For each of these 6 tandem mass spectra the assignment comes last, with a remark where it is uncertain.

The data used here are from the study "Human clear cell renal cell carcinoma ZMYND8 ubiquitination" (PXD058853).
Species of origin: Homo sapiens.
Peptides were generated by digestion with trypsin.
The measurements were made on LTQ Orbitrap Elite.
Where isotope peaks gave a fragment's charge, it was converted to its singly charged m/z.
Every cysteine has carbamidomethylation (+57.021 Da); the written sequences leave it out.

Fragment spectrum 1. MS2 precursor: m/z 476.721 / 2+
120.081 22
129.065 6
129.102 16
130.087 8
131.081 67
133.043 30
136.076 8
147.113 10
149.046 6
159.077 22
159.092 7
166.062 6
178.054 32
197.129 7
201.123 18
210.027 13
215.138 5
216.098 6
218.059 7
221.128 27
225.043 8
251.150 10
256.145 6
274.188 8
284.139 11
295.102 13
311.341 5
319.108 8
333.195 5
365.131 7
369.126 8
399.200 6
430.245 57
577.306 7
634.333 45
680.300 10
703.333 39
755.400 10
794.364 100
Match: SACGFPWK
Reliability: 99%
Matched intensity: 64%
Annotation: [(120.081, "F immonium"), (129.102, "y1-18"), (130.087, "y1-17"), (131.081, "a2"), (133.043, "C(cam) immonium"), (147.113, "y1"), (159.077, "b2"), (159.092, "W immonium"), (218.059, "int(CG)"), (256.145, "int(PW-28)"), (284.139, "int(PW)"), (319.108, "b3"), (333.195, "y2"), (365.131, "int(CGF)"), (430.245, "y3"), (577.306, "y4"), (634.333, "y5"), (794.364, "y6")]

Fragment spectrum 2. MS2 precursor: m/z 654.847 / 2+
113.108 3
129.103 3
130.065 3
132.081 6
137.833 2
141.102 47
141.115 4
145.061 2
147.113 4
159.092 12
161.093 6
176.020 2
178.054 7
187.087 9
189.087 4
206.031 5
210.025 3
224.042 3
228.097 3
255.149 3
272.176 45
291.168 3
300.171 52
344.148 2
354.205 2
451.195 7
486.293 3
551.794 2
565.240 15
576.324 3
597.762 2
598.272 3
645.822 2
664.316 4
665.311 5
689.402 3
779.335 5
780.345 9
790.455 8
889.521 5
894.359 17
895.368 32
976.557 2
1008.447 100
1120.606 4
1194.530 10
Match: TSGSSVTLGCLVK
Reliability: 90%
Matched intensity: 10%
Annotation: [(129.103, "y1-18"), (147.113, "y1"), (161.093, "a2"), (189.087, "b2"), (228.097, "b3-18"), (551.794, "y11-18^2"), (576.324, "y5"), (689.402, "y6"), (790.455, "y7"), (889.521, "y8"), (976.557, "y9"), (1120.606, "y11")]

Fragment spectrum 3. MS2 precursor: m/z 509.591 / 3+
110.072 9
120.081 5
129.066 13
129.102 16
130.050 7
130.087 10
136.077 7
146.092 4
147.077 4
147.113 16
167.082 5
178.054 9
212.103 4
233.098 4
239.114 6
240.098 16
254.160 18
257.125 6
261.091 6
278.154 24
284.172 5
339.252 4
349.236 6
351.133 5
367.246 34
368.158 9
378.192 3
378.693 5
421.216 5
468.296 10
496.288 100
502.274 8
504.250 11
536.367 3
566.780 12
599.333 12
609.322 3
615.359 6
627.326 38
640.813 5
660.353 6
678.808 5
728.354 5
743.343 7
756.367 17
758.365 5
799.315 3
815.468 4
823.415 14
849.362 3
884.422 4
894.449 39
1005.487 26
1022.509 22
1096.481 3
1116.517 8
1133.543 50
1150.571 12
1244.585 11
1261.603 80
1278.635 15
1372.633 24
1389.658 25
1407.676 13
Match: HTSPSSDSLLFAHK
Reliability: 90%
Matched intensity: 12%
Annotation: [(110.072, "H immonium"), (120.081, "F immonium"), (129.102, "y1-18"), (130.087, "y1-17"), (147.113, "y1"), (212.103, "b4^2"), (239.114, "b2"), (284.172, "y2"), (502.274, "y4"), (504.250, "b10-18^2"), (615.359, "y5"), (799.315, "b8"), (815.468, "y7")]

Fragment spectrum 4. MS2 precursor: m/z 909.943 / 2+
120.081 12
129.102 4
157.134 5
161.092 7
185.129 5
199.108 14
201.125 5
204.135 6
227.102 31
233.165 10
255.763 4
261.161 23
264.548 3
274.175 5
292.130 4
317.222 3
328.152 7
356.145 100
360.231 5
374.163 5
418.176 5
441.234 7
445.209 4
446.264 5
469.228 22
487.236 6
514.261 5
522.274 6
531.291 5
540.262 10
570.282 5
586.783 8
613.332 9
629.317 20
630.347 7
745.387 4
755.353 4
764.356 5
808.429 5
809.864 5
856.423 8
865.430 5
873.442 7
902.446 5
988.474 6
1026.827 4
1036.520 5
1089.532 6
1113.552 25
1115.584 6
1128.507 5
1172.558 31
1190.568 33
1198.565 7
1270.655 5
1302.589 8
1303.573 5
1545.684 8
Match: IFVGNVDGADTTPEELAA
Reliability: 99%
Matched intensity: 57%
Annotation: [(120.081, "F immonium"), (161.092, "y2"), (233.165, "a2"), (261.161, "b2"), (274.175, "y3"), (328.152, "int(TPE)"), (356.145, "int(PEE)"), (360.231, "b3"), (469.228, "int(PEEL)"), (514.261, "b5-17"), (531.291, "b5"), (613.332, "b6-17"), (629.317, "y6"), (745.387, "b7"), (856.423, "b9-17"), (873.442, "b9"), (988.474, "b10"), (1089.532, "b11"), (1172.558, "b12-18"), (1190.568, "b12"), (1545.684, "b15")]

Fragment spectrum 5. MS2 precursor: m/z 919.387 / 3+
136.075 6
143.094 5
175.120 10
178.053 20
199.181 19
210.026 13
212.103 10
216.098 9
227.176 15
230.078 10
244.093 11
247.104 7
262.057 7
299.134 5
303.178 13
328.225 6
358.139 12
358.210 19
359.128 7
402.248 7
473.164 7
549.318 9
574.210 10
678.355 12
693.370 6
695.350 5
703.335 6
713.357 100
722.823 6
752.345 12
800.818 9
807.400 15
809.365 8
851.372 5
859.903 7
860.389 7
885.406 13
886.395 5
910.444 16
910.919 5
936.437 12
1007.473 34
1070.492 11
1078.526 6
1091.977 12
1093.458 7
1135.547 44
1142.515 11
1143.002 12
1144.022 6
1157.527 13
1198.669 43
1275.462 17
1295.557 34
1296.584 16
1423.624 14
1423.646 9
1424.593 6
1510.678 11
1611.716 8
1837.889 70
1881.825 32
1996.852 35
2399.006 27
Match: unassigned

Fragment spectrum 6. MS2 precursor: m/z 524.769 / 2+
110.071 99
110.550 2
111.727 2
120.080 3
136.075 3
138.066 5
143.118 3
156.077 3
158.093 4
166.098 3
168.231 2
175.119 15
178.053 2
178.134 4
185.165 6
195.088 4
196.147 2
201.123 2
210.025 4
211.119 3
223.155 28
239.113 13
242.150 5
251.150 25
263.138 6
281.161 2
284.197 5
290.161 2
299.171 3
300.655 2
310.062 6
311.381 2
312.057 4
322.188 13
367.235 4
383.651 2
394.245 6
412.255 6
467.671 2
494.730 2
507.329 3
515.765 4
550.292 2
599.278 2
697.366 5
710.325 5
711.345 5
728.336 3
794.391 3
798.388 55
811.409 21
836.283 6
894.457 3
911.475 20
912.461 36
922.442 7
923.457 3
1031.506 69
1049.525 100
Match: HLSNFQFR
Reliability: 98%
Matched intensity: 41%
Annotation: [(110.071, "H immonium"), (120.080, "F immonium"), (158.093, "y1-17"), (175.119, "y1"), (201.123, "int(LS)"), (223.155, "a2"), (251.150, "b2"), (322.188, "y2"), (515.765, "prec-18^2"), (710.325, "b6-17"), (798.388, "y6"), (911.475, "y7")]